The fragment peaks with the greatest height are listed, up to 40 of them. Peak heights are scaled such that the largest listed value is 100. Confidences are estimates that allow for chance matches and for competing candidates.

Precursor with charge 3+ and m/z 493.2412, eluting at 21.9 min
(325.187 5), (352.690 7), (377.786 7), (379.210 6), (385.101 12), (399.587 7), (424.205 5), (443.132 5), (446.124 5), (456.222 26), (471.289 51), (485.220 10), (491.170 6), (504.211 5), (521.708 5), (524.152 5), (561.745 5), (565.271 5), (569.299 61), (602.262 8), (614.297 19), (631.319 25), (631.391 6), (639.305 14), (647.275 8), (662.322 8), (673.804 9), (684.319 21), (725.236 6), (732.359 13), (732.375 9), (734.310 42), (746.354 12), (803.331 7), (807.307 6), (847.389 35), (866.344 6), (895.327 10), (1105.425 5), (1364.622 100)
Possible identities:
1) LSRPDYDC[+57.0215]PNLK [0.99]
PTMs: carbamidomethylation on C8
Mass error: -0.9 ppm
Share of listed intensity explained: 58%
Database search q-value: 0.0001
Observed mass: 1476.702 Da
Stretches of unproven order: R3-D5, P9-K12
Peak annotations: 1364.622 -> y11; 569.299 -> b5; 471.289 -> y4; 847.389 -> b7; 631.319 -> y5; 614.297 -> y5-NH3; 639.305 -> y10++; 746.354 -> y6; 673.804 -> y11-H2O++; 732.375 -> b6; 424.205 -> b7++; 504.211 -> b8++; 325.187 -> int. PNL

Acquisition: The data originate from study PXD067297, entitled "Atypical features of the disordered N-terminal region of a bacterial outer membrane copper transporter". The material is from Caulobacter vibrioides NA1000. Sample details: strain: NA1000; medium: PYE. The digesting enzyme was trypsin. MS used: timsTOF Pro.